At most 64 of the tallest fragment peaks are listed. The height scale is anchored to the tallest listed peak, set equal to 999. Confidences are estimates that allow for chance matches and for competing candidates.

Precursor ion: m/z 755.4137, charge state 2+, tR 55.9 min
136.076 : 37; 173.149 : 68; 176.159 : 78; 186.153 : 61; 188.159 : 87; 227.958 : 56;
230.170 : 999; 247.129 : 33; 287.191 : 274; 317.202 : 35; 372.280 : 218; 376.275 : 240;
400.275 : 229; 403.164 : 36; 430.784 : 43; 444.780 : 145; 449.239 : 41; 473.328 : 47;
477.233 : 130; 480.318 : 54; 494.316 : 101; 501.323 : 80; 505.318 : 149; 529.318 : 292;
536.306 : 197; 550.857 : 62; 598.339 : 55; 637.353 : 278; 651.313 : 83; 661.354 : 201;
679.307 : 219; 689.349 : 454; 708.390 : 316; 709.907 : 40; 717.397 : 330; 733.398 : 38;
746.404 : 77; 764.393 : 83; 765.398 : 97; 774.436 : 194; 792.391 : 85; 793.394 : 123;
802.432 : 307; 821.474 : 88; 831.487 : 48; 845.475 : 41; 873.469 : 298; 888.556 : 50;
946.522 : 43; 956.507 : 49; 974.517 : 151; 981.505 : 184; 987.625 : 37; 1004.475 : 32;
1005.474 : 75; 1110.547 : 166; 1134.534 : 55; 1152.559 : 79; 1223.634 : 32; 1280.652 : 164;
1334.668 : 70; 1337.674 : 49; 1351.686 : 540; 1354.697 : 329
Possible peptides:
- [TMT6plex]-GIEC[Carbamidomethyl]IATC[Carbamidomethyl]K[TMT6plex] (confident)
PTMs: a TMT 6/10/11-plex tag on the N-terminus, carbamidomethylation on C4, carbamidomethylation on C8 and a TMT 6/10/11-plex tag on K9
Precursor error: +2.1 ppm
Backbone bonds with an ion: 8 of 8
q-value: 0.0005
Source protein: Uninflatable, isoform C (uif, E1JHA6)
Neutral mass: 1508.813 Da
What each peak is: 230.17 -> cleaved tag | 689.35 -> b4 | 708.39 -> y4 | 802.43 -> b5 | 873.47 -> b6 | 529.32 -> b3 | 637.35 -> y3 | 287.19 -> b1 | 376.28 -> y1 | 400.28 -> b2 | 372.28 -> a2 | 661.35 -> a4 | 536.31 -> y2 | 774.44 -> a5 | 981.51 -> y6 | 1110.55 -> y7 | 974.52 -> b7 | 821.47 -> y5 | 501.32 -> a3 | 746.40 -> p-H2O++ | 956.51 -> b7-H2O | 946.52 -> a7 | 845.48 -> a6 | 403.16 -> IEC[Carbamidomethyl] internal | 1223.63 -> y8

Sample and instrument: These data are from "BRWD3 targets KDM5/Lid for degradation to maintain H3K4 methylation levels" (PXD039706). This sample is of Drosophila melanogaster origin. Experimental condition: material: embryos; time: 18-24 h after egg laying; extract: anti-HA immunoprecipitation; mixed conditions: BRWD3-HA IP and Oregon-R control IP, 3 replicates each. Proteolysis: trypsin. Mass spectrometer: Orbitrap Fusion. Fragmentation method: HCD.